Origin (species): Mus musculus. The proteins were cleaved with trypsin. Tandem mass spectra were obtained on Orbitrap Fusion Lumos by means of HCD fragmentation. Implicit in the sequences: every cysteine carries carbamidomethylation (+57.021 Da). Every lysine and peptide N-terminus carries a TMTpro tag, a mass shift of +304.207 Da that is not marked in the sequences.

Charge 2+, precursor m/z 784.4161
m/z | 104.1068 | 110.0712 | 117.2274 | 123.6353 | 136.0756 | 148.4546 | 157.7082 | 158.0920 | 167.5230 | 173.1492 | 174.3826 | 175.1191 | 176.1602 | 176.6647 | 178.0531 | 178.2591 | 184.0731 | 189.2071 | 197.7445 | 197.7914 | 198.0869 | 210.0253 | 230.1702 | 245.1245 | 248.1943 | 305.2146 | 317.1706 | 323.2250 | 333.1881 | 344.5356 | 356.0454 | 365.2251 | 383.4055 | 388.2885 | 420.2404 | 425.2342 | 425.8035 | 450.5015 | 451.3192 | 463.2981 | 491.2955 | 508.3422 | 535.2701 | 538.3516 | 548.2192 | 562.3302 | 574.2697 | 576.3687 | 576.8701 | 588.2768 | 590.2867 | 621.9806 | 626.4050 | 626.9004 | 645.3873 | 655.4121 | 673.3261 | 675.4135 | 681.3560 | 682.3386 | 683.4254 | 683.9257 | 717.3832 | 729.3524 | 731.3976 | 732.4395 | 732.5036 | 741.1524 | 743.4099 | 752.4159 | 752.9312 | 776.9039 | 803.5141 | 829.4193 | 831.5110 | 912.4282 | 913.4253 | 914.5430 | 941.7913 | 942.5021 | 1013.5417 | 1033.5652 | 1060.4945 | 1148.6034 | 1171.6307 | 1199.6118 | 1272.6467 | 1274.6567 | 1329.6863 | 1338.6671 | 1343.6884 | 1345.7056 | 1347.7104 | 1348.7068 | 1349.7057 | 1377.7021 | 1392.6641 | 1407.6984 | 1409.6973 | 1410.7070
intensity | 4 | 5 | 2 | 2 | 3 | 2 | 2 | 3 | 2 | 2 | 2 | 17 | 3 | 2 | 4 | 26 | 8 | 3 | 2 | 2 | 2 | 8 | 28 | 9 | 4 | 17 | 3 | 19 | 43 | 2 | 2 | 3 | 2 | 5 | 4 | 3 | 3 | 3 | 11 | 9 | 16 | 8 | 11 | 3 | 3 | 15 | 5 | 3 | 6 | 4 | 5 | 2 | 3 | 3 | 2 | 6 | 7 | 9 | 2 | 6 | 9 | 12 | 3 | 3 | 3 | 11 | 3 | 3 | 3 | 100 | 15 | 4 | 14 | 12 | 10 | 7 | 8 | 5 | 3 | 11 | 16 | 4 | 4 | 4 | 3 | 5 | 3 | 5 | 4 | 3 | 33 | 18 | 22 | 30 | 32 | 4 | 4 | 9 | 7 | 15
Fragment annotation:
| m/z | ion |
|---|---|
| 175.1191 | y1 |
| 333.1881 | y3 |
| 590.2867 | y6 |
| 491.2955 | b1 |
| 562.3302 | b2 |
| 675.4135 | b3 |
| 732.4395 | b4 |
| 831.5110 | b5 |
| 158.0920 | y1-NH3 |
| 245.1245 | y2-NH3 |
| 673.3261 | y7-CH4SO |
| 829.4193 | y9-CH4SO |
| 942.5021 | y10-CH4SO |
| 1013.5417 | y11-CH4SO |
| 1060.4945 | y11-NH3 |
| 914.5430 | b6-CH4SO |
| 463.2981 | a1 |
| 803.5141 | a5 |
| 752.4159 | precursor-CH4SO++ |
| 305.2146 | intact tag |
Putative peptide: WALGVM[Oxidation]AADASR, high
Theoretical neutral mass: 1566.8149 Da
Error: +1.7 ppm
Intensity explained: 39%
Cleavages seen: 8 of 11
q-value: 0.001
From protein: Tripartite motif-containing protein 72 (Trim72, Q1XH17)
Protein positions: 357-368
Taxon: Mus musculus
Order taken from the database: A7-D9, A10-S11